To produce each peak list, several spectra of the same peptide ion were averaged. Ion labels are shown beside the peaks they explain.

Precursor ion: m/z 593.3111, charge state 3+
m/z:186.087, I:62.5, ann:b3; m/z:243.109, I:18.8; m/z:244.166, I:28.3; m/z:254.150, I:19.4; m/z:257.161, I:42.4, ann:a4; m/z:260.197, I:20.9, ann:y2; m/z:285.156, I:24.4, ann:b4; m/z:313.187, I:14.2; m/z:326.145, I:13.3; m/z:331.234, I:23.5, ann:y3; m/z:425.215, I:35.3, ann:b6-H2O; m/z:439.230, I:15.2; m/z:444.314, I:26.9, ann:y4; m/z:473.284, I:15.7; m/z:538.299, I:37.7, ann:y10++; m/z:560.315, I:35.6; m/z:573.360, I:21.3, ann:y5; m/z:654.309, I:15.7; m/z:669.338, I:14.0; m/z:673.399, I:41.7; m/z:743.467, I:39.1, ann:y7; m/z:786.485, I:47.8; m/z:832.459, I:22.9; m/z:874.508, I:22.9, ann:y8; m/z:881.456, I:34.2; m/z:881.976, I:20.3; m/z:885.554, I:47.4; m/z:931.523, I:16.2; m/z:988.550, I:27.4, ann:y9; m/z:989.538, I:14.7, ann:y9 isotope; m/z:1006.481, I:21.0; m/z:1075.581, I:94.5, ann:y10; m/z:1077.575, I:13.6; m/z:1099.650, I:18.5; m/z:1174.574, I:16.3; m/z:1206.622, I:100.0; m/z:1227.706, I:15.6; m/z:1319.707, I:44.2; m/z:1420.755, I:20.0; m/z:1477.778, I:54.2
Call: GGAVGTLM(+15.99)SNMGLELALK
Posterior probability: 98%
PTMs: oxidation on M8 | Intensity explained: 41% | Backbone bonds with an ion: 10 of 17 | Source protein: Phosphoglucosamine mutase (glmM, P31120) | Stretches of unproven order: G1-A3, G5-M8, G12-L13, L17-K18

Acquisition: The material is from Escherichia coli. The technique used to fragment the peptides was HCD.